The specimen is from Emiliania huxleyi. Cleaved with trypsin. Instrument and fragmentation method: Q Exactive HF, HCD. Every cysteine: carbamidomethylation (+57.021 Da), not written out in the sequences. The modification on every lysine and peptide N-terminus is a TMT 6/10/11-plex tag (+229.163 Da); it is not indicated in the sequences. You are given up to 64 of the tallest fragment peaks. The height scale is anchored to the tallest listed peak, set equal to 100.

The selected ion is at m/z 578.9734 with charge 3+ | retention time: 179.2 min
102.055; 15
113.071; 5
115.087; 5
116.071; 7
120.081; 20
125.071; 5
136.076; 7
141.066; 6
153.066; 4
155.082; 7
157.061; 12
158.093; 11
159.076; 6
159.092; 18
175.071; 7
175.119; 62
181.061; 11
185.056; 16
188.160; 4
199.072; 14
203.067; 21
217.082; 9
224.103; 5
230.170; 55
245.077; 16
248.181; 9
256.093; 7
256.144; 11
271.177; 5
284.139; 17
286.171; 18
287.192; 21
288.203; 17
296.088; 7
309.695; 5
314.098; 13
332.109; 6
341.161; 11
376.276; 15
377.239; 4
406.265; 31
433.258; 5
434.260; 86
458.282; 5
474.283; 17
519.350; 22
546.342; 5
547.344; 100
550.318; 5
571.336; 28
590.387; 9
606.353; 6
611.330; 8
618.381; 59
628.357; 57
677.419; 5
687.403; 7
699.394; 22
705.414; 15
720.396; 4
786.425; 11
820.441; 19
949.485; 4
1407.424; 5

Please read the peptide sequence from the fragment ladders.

Since the precursor at m/z 578.9734 has charge 3+, its neutral mass is 1733.898 Da.

From the C-terminus, the y series, with water plus one proton (19.018) as its origin:
y1 175.119: +156.101 = R
y2 288.203: +113.084 = L/I
y3 474.283: +186.080 = W
y4 571.336: +97.053 = P
y5 628.357: +57.021 = G
y6 699.394: +71.037 = A
y7 786.425: +87.031 = S
Subtract the last y ion from the whole peptide (MH+): 948.48 = a gap (residues unknown)

Stepping through the b ions from the N-terminus, beginning from a proton (1.007):
b1 287.192: +286.185 = G with the terminal +229.16
b2 434.260: +147.068 = F
b3 547.344: +113.084 = L/I
b4 618.381: +71.037 = A
b5 705.414: +87.033 = S
b6 820.441: +115.027 = D
b7 949.485: +129.044 = E

Peptide matched to the spectrum: GFLASDESAGPWLR, computed mass 1733.894 Da. The ladders do not distinguish L from I.

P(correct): 99%
Identified fragments:
102.055 imm. E
120.081 imm. F
141.066 internal AS-H2O
155.082 internal GP
158.093 y1-NH3
159.076 internal AS
159.092 imm. W
175.071 internal SD-CO
175.119 y1
185.056 internal SD-H2O
199.072 internal ES-H2O
203.067 internal SD
217.082 internal ES
230.170 cleaved tag
245.077 internal DE
256.144 internal PW-CO
271.177 y2-NH3
284.139 internal PW
286.171 y4^2
287.192 b1
288.203 y2
314.098 internal SDE-H2O
332.109 internal SDE
341.161 internal GPW
406.265 a2
434.260 b2
474.283 y3
519.350 a3
547.344 b3
571.336 y4
590.387 a4
611.330 y5-NH3
618.381 b4
628.357 y5
677.419 a5
687.403 b5-H2O
699.394 y6
705.414 b5
786.425 y7
820.441 b6
949.485 b7